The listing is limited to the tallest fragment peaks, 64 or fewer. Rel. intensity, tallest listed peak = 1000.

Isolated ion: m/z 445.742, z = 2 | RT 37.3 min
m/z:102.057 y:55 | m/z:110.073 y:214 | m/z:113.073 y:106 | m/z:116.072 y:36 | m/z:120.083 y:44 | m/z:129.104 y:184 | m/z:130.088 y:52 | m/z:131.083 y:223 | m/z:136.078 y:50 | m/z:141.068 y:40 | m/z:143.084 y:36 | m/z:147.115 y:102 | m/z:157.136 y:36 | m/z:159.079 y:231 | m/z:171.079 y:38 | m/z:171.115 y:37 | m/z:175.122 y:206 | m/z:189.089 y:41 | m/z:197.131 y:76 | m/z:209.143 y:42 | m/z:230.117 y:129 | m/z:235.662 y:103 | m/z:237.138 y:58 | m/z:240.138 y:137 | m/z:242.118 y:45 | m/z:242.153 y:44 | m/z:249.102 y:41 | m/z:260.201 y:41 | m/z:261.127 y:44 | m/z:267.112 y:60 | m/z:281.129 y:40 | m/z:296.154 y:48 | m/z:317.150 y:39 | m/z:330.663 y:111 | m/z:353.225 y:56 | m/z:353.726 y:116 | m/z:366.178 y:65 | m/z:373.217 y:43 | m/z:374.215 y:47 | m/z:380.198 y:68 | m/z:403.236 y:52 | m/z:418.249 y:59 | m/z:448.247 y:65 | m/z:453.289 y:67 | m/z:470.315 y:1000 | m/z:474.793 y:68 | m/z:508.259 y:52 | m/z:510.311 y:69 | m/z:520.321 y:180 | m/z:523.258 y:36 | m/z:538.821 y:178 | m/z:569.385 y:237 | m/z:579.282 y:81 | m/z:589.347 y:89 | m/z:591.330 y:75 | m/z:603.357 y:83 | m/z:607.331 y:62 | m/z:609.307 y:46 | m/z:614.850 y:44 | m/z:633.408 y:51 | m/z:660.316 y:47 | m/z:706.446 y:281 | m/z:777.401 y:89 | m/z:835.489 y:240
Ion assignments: none
Assignment: unknown

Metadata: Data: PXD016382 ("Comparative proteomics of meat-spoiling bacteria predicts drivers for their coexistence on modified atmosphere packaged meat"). Experimental condition: material: bacterial cells; medium: meat simulation medium; time: exponential growth phase. The sample was digested using trypsin. The spectra come from Q Exactive HF-X, and fragmentation was by HCD.